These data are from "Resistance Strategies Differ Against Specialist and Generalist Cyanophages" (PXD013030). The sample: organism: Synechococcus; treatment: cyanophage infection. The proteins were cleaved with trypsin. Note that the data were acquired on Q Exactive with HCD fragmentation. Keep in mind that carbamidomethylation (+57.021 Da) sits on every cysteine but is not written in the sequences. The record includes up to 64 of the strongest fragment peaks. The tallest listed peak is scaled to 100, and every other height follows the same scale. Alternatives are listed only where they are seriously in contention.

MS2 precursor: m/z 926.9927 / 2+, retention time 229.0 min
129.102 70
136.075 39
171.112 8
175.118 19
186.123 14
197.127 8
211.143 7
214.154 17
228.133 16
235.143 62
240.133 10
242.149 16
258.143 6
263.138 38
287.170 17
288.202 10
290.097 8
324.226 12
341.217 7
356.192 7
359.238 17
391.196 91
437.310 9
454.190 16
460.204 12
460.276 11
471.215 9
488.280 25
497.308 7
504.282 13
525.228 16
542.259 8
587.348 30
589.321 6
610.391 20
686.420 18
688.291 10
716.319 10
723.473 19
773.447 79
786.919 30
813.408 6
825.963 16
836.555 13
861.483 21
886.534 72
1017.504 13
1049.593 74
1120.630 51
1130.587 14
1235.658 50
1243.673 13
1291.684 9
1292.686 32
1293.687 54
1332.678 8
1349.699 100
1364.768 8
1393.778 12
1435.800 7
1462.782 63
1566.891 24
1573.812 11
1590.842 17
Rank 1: YVQLNDAYLSVVEALR
ID confidence: near certain
Elemental formula: C84H133N21O26 | Matched intensity: 65% | Cleavages seen: 14 of 15 | Neutral mass: 1851.971 Da
Peak annotations:
136.075,imm(Y)
175.118,y1
214.154,int. QL-CO
228.133,int. VQ
235.143,a2
242.149,int. QL
263.138,b2
288.202,y2
341.217,int. VQL
356.192,int. QLN
359.238,y3
391.196,b3
471.215,int. QLND
488.280,y4
504.282,b4
587.348,y5
686.420,y6
716.319,b6-NH3
773.447,y7
786.919,y14-H2O++
886.534,y8
1049.593,y9
1120.630,y10
1235.658,y11
1332.678,y12-NH3
1349.699,y12
1462.782,y13
1573.812,y14-NH3
1590.842,y14